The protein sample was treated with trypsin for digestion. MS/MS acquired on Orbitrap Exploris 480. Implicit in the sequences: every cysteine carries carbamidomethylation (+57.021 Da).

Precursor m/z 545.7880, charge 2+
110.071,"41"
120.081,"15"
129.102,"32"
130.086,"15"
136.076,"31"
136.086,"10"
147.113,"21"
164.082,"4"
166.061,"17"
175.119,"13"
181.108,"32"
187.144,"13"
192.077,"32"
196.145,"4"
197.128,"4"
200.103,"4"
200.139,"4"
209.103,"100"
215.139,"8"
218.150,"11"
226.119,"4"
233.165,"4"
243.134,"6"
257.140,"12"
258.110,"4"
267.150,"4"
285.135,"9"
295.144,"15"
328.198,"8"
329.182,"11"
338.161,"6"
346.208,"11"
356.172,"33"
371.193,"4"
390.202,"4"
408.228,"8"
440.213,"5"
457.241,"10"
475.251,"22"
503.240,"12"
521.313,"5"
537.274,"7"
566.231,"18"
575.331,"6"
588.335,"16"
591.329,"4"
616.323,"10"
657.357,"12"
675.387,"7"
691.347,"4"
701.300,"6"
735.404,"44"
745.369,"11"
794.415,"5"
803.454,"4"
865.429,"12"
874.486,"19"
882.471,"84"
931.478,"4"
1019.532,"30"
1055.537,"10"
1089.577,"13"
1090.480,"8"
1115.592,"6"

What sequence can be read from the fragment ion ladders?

The neutral mass of the precursor (m/z 545.7880, 2+) is 1089.561 Da.

y series, C-terminal end first, starting from the mass of water plus a proton (19.018):
y1 147.113: +128.095 = K
y2 218.150: +71.037 = A
y3 346.208: +128.058 = Q
y4 475.251: +129.043 = E
y5 588.335: +113.084 = L/I
y6 735.404: +147.069 = F
y7 882.471: +147.067 = F
y8 1019.532: +137.061 = H
MH+ minus the last y ion: 71.04 = A

b series from the N-terminal end, starting value H+ (1.007):
b2 209.103: +208.096 = perhaps A + H (order unknown)
b3 356.172: +147.069 = F
b4 503.240: +147.068 = F
b5 616.323: +113.083 = L/I
b6 745.369: +129.046 = E
Final b -> MH+ less water: 327.19 = residues left unassigned

AHFFIEQAK, calculated mass 1089.561 Da, is the peptide that was matched. The masses do not tell L from I, so that choice is not read from the ladders.

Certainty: 0.99
Fragment assignments:
| m/z | ion |
|---|---|
| 110.07 | H immonium |
| 120.08 | F immonium |
| 129.10 | y1-H2O |
| 130.09 | y1-NH3 |
| 147.11 | y1 |
| 181.11 | a2 |
| 200.10 | int(QA) |
| 200.14 | y2-H2O |
| 209.10 | b2 |
| 215.14 | int(IE-CO) |
| 218.15 | y2 |
| 243.13 | int(IE) |
| 257.14 | int(HF-CO) |
| 258.11 | int(EQ) |
| 267.15 | int(FF-CO) |
| 285.14 | int(HF) |
| 295.14 | int(FF) |
| 328.20 | y3-H2O |
| 329.18 | y3-NH3 |
| 338.16 | b3-H2O |
| 346.21 | y3 |
| 356.17 | b3 |
| 371.19 | int(IEQ) |
| 390.20 | int(FIE) |
| 408.23 | int(FFI) |
| 457.24 | y4-H2O |
| 475.25 | y4 |
| 503.24 | b4 |
| 537.27 | prec-NH3²⁺ |
| 588.34 | y5 |
| 616.32 | b5 |
| 735.40 | y6 |
| 745.37 | b6 |
| 882.47 | y7 |
| 1019.53 | y8 |